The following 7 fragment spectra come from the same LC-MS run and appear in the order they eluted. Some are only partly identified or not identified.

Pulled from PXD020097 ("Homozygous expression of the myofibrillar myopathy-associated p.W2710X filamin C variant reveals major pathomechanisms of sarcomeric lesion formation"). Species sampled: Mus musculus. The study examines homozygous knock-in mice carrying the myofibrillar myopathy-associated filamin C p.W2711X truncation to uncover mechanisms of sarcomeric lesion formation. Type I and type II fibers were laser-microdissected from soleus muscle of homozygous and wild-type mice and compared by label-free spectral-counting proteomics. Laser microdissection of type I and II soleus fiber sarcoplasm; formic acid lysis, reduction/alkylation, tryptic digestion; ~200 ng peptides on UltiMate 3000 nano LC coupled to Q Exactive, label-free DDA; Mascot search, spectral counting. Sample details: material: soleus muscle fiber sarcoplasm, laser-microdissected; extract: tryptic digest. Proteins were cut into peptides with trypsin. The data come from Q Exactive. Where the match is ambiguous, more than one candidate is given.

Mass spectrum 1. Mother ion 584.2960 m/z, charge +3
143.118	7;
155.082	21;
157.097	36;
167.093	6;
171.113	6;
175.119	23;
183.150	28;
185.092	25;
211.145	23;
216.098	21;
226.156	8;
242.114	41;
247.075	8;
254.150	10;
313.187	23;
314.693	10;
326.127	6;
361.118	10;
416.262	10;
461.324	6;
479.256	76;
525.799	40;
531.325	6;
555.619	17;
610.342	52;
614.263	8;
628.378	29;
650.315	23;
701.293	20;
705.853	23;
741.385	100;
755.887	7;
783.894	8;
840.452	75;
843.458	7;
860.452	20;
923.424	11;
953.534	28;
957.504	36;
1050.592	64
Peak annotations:
- 175.119: y(1)
- 416.262: y(3)
- 610.342: y(4)
- 741.385: y(5)
- 840.452: y(6)
- 953.534: y(7)
- 1050.592: y(8)
- 525.799: y(8)++
- 705.853: y(11)++
- 783.894: y(13)++
- 185.092: b(2)
- 242.114: b(3)
- 701.293: b(7)
- 157.097: a(2)
- 155.082: int(PG)
- 183.150: int(PL-CO)
- 211.145: int(PL)
- 247.075: int(MD)
- 254.150: int(PGV)
- 326.127: int(MH(+57.02))
- 361.118: int(MDN)
- 614.263: int(PGVMDN)
First choice: SPGVMDNPLVMH(+57.02)QLR
Assignment confidence: 75%
Lower-ranked matches: something else (confidence 25%)

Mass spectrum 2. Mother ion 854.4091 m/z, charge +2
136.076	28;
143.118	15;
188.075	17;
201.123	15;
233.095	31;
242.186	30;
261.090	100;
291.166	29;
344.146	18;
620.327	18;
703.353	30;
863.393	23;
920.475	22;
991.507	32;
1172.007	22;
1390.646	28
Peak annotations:
- 620.327: y(5)
- 920.475: y(8)
- 991.507: y(9)
- 261.090: b(2)
- 233.095: a(2)
- 201.123: int(TV)
- 344.146: int(IDD)
First choice: MEIDDLASNVE(+57.02)TVSK
Assignment confidence: 15%
Lower-ranked matches: MEIDDLASNVETVSK(+57.02) (confidence 15%); something else (confidence 70%)
The fragments leave the site open.

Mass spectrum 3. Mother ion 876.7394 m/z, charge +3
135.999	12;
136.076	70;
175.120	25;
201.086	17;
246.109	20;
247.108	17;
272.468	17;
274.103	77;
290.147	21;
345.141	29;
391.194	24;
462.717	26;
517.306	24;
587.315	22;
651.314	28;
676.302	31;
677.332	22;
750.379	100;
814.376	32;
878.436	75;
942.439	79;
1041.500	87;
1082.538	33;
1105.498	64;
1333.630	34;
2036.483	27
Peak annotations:
- 175.120: y(1)
- 290.147: y(2)
- 391.194: y(3)
- 651.314: y(5)
- 814.376: y(6)
- 942.439: y(7)
- 1105.498: y(8)
- 274.103: b(2)
- 345.141: b(3)
- 676.302: b(6)
- 587.315: y(5)-CH4SO
- 750.379: y(6)-CH4SO
- 878.436: y(7)-CH4SO
- 462.717: y(7)-H2O++
- 1041.500: y(8)-CH4SO
- 246.109: a(2)
- 201.086: int(EA)
- 136.076: immonium Y
First choice: (+57.02)-SEAPPHIFSISDNAYQYM(+15.99)LTDR
Assignment confidence: 25%
Lower-ranked matches: SE(+57.02)APPHIFSISDNAYQYM(+15.99)LTDR (confidence 10%); something else (confidence 65%)
The fragments leave the site open.

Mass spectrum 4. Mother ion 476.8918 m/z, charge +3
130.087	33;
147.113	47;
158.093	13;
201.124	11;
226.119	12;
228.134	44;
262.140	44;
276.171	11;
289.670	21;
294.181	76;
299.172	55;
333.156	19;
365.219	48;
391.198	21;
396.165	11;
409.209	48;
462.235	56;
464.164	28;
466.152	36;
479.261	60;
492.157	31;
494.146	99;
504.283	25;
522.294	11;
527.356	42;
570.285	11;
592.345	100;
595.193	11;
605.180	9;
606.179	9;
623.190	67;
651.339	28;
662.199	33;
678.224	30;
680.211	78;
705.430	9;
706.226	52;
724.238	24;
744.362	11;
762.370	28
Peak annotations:
- 147.113: y(1)
- 294.181: y(2)
- 365.219: y(3)
- 479.261: y(4)
- 592.345: y(5)
- 705.430: y(6)
- 494.146: b(5)
- 623.190: b(6)
- 724.238: b(7)
- 130.087: y(1)-NH3
- 276.171: y(2)-H2O
- 462.235: y(4)-NH3
- 605.180: b(6)-H2O
- 706.226: b(7)-H2O
- 466.152: a(5)
- 595.193: a(6)
- 228.134: int(LN)
- 299.172: int(LNA)
- 333.156: int(NAF)
First choice: GADPEETILNAFK with an aluminium ion in place of three protons (+23.958 Da) (unlocalised)
Assignment confidence: 90%
Species: Mus musculus

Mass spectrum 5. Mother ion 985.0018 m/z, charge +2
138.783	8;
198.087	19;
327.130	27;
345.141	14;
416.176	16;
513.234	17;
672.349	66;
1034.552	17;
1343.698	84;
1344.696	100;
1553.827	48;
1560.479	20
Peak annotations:
- 1034.552: y(9)
- 1343.698: y(12)
- 672.349: y(12)++
- 1553.827: y(14)
- 345.141: b(3)
- 416.176: b(4)
- 513.234: b(5)
- 198.087: b(2)-H2O
- 327.130: b(3)-H2O
- 1344.696: b(13)-H2O
First choice: (+57.02)-ASEAPLPPDSLNIMDITK
Assignment confidence: 40%
Lower-ranked matches: something else (confidence 60%)

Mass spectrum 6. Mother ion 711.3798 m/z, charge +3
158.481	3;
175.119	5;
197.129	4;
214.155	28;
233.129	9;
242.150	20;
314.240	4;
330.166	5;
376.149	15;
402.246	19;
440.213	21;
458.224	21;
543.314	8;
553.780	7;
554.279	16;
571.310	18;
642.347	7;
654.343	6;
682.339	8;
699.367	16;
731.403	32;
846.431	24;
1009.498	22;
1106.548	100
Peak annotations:
- 175.119: y(1)
- 402.246: y(3)
- 731.403: y(6)
- 846.431: y(7)
- 1009.498: y(8)
- 1106.548: y(9)
- 553.780: y(9)++
- 242.150: b(2)
- 458.224: b(4)
- 571.310: b(5)
- 642.347: b(6)
- 699.367: b(7)
- 440.213: b(4)-H2O
- 214.155: a(2)
- 543.314: a(5)
- 330.166: int(LSE)
- 376.149: int(PYD)
First choice: (+57.02)-ALSEIAGITLPYDTLDQVR
Assignment confidence: 75%
Lower-ranked matches: something else (confidence 25%)

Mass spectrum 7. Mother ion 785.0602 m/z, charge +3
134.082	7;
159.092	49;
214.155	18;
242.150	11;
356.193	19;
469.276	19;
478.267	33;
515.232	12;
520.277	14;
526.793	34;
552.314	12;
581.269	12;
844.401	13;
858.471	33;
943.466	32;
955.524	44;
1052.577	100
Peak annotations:
- 858.471: y(7)
- 955.524: y(8)
- 478.267: y(8)++
- 1052.577: y(9)
- 526.793: y(9)++
- 242.150: b(2)
- 356.193: b(3)
- 469.276: b(4)
- 844.401: b(7)
- 943.466: b(8)
- 552.314: b(5)-H2O
- 214.155: a(2)
- 520.277: int(PPPEV)
- 159.092: immonium W
First choice: (+57.02)-ALNLTC(+57.02)NVWGDPPPEVSWLK
Assignment confidence: 40%
Lower-ranked matches: something else (confidence 60%)